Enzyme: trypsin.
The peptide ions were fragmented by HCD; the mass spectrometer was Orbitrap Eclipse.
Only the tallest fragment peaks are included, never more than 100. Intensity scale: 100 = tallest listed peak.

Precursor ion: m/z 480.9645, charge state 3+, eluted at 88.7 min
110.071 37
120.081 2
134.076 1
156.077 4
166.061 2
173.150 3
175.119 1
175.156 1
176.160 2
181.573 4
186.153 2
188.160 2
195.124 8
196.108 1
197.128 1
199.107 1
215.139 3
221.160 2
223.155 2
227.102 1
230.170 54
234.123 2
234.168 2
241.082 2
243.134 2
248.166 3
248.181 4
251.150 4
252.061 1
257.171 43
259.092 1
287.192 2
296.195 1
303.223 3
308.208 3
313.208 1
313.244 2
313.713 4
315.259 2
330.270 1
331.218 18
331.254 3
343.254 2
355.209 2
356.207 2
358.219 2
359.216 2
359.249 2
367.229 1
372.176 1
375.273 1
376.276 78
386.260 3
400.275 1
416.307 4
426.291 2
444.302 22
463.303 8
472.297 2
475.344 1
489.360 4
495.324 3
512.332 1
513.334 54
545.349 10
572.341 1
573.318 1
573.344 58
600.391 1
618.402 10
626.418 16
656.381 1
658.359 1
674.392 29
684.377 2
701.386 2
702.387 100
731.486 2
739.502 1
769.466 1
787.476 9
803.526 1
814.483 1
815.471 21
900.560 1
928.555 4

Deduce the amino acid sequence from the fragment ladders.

The 3+ precursor ion, m/z 480.9645, has neutral mass 1439.872 Da.

y ladder, read from the C-terminal end, beginning with water plus a proton (19.018):
y1 376.276: +357.258 = K(+229.16)
y2 513.334: +137.058 = H
y3 626.418: +113.084 = L/I
y4 739.502: +113.084 = L/I
From: last y ion; to: whole peptide (MH+); difference: 701.38 = an open gap

Reading from the N-terminal end, the b series starts at a proton (1.007):
b1 331.218: +330.211 = T with the terminal +229.16
b2 444.302: +113.084 = L/I
b3 573.344: +129.042 = E
b4 702.387: +129.043 = E
b5 815.471: +113.084 = L/I
b6 928.555: +113.084 = L/I
From the final b ion to the whole peptide (MH+ minus water): 494.31 = possibly H + K(+229.16)

Match: [+229.1629]-TLEEILHK[+229.1629], calculated mass 1439.875 Da. The steps do not tell L from I, so the letters chosen there are not shown by the ladders.

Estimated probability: 0.99
Peak assignments: {"imm. H": 110.07, "int. LE-CO": 215.14, "int. LH-CO": 223.16, "intact tag": 230.17, "int. EE-H2O": 241.08, "int. LE": 243.13, "int. LH": 251.15, "y2++": 257.17, "int. EE": 259.09, "a1": 303.22, "y3++": 313.71, "b1": 331.22, "y1-NH3": 359.25, "int. LEE": 372.18, "y1": 376.28, "a2": 416.31, "b2-H2O": 426.29, "b2": 444.30, "y2-H2O": 495.32, "y2": 513.33, "a3": 545.35, "b3": 573.34, "y3": 626.42, "a4": 674.39, "b4-H2O": 684.38, "b4": 702.39, "y4": 739.50, "a5": 787.48, "b5": 815.47, "a6": 900.56, "b6": 928.56}